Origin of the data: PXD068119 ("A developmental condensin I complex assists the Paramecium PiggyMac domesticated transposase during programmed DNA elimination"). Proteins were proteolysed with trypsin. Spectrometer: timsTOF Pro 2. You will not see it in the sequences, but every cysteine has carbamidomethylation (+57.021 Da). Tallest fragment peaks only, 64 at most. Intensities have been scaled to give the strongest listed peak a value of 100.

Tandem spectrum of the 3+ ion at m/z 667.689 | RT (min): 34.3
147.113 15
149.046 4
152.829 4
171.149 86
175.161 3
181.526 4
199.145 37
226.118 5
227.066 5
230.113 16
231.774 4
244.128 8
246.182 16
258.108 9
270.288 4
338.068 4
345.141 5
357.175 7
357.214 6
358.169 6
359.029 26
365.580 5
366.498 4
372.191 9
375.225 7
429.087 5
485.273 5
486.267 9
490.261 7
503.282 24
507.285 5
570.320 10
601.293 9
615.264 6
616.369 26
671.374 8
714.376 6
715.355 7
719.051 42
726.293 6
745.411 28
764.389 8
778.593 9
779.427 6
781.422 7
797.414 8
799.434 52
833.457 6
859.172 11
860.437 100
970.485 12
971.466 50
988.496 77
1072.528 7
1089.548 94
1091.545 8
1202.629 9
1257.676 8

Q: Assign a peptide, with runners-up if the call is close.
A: VVDKQTQLTQDQ[+0.9840]IQEVK
ID confidence: confident

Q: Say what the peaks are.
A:
147.113 y1
171.149 a2
199.145 b2
230.113 internal QT
244.128 internal DK
246.182 y2
258.108 internal QE
345.141 internal TQD
357.175 internal QEV
357.214 y3-H2O
372.191 internal DKQ
375.225 y3
485.273 y4-H2O
486.267 internal KQTQ
503.282 y4
507.285 b9^2
570.320 b5
616.369 y5
671.374 b6
745.411 y6
781.422 b7-H2O
799.434 b7
860.437 y7
970.485 y8-H2O
971.466 y8-NH3
988.496 y8
1072.528 y9-NH3
1089.548 y9
1202.629 y10

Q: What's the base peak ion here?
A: At m/z 860.437 the ion is y7, which denotes the last 7 residues (DQIQEVK), charge 1+.